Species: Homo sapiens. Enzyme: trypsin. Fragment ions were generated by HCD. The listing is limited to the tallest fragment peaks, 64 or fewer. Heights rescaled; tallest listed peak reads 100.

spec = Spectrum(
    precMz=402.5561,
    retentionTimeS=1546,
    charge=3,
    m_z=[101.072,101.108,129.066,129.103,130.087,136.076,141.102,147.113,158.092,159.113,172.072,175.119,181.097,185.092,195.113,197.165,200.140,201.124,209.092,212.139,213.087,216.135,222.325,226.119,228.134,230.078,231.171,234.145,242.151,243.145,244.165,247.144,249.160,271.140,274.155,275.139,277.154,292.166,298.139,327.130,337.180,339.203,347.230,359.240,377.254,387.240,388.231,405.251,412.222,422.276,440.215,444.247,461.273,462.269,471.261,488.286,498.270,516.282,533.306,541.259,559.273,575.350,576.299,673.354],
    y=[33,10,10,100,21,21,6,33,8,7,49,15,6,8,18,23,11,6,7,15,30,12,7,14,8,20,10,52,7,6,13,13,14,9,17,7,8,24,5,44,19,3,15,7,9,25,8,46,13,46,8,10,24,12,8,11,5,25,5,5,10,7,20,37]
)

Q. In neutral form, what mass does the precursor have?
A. That works out to 1204.646 Da: (m/z − 1.00728) × 3.

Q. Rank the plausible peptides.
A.
#1 KYLQPDNLSK (confidence 0.99)

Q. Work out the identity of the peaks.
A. y1 (147.113) | y2 (234.145) | y3 (347.230) | y4 (461.273) | y5 (576.299) | y6 (673.354) | y6++ (337.180) | b2 (292.166) | b3 (405.251) | b4 (533.306) | y1-H2O (129.103) | y1-NH3 (130.087) | y2-H2O (216.135) | y4-NH3 (444.247) | y5-NH3 (559.273) | b2-H2O (274.155) | b2-NH3 (275.139) | b3-H2O (387.240) | b4-NH3 (516.282) | a1 (101.108) | a3 (377.254) | int. PDN (327.130) | int. LQP (339.203) | int. PDNL (440.215) | immonium Q (101.072) | immonium Y (136.076)

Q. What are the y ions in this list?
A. y1, y2, y3, y4, y5 and y6.